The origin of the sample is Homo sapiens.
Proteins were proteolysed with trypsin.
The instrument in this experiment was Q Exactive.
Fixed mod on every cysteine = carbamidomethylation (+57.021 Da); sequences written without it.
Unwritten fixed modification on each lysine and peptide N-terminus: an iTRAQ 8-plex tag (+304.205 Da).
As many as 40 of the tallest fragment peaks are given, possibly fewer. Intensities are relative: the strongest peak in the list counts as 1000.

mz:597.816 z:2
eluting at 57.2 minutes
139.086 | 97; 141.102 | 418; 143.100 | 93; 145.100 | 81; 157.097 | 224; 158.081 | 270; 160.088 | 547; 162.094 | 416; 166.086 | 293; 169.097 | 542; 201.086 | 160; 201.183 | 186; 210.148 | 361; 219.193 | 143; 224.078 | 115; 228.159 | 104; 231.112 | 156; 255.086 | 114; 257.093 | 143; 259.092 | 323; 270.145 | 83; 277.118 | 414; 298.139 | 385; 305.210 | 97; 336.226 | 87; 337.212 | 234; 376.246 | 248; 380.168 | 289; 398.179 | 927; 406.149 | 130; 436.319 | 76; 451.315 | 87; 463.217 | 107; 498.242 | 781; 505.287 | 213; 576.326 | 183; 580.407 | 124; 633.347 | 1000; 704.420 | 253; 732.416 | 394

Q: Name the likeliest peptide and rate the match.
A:
#1 AEAGVPAEF | 99%

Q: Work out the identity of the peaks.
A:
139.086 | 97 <?>; 141.102 | 418 <?>; 143.100 | 93 <?>; 145.100 | 81 <?>; 157.097 | 224 <?>; 158.081 | 270 <?>; 160.088 | 547 <?>; 162.094 | 416 <?>; 166.086 | 293 <y1>; 169.097 | 542 <?>; 201.086 | 160 <?>; 201.183 | 186 <?>; 210.148 | 361 <?>; 219.193 | 143 <?>; 224.078 | 115 <?>; 228.159 | 104 <?>; 231.112 | 156 <?>; 255.086 | 114 <?>; 257.093 | 143 <?>; 259.092 | 323 <?>; 270.145 | 83 <?>; 277.118 | 414 <y2-H2O>; 298.139 | 385 <int(PAE)>; 305.210 | 97 <tag ion>; 336.226 | 87 <?>; 337.212 | 234 <?>; 376.246 | 248 <b1>; 380.168 | 289 <?>; 398.179 | 927 <?>; 406.149 | 130 <?>; 436.319 | 76 <?>; 451.315 | 87 <?>; 463.217 | 107 <y4>; 498.242 | 781 <?>; 505.287 | 213 <b2>; 576.326 | 183 <b3>; 580.407 | 124 <?>; 633.347 | 1000 <b4>; 704.420 | 253 <a5>; 732.416 | 394 <b5>

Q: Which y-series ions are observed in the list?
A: y1 and y4.

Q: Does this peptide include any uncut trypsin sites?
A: Count: 0.

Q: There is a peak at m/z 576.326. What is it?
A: m/z 576.326 corresponds to b3, i.e. the first 3 residues (AEA), charge 1+.

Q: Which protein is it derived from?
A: Filamin-A (FLNA, P21333), residues 2251 to 2259.